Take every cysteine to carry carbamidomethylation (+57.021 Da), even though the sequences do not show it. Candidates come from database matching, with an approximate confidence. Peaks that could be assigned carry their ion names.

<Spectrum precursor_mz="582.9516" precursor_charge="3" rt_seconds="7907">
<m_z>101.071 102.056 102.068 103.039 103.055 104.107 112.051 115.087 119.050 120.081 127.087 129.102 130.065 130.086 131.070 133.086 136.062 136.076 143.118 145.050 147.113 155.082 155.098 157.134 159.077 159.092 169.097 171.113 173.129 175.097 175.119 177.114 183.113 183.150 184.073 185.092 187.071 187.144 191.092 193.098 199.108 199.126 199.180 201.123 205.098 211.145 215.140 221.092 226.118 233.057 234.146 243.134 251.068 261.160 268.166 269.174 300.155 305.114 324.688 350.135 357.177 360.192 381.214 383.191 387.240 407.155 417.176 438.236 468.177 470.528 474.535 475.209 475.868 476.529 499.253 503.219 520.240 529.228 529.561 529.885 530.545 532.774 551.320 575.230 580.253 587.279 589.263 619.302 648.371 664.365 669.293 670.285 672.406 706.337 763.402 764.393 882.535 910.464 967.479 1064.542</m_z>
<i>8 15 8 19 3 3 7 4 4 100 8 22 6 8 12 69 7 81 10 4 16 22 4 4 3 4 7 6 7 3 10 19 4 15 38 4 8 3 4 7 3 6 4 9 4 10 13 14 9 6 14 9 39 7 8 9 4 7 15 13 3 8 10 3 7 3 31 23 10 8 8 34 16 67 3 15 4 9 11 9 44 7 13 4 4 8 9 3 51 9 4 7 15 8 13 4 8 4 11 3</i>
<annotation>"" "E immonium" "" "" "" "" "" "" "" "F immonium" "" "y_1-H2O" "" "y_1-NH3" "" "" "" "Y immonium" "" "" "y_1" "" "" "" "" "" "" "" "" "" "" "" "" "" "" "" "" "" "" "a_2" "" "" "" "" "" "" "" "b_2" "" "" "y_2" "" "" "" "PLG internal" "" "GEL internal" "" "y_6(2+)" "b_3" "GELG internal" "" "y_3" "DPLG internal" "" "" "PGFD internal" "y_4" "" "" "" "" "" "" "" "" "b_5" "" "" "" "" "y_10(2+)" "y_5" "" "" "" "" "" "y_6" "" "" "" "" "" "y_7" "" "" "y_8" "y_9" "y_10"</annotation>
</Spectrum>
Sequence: YGELGYPGFDPLGFSK [confident]
PTMs: none; Monoisotopic mass: 1745.8301 Da; Explained intensity: 38%; Backbone bonds with an ion: 13 of 15; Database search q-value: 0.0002; Source protein: Chlorophyll a-b binding protein, chloroplastic (D9Q98_005970, A0A9D4TWM0); Residues: 159-174; Taxon: Chlorella vulgaris; Measured neutral mass: 1745.833 Da; Order not fixed by the main ion series: Y1-G2, L4-G5

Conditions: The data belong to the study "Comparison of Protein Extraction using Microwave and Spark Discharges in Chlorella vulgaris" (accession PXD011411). Source organism: Chlorella vulgaris. Experimental condition: material: whole cells; treatment: spark discharge; extract: pellet; time: directly processed. For digestion, trypsin was used. Instrument: Q Exactive; fragmentation: HCD.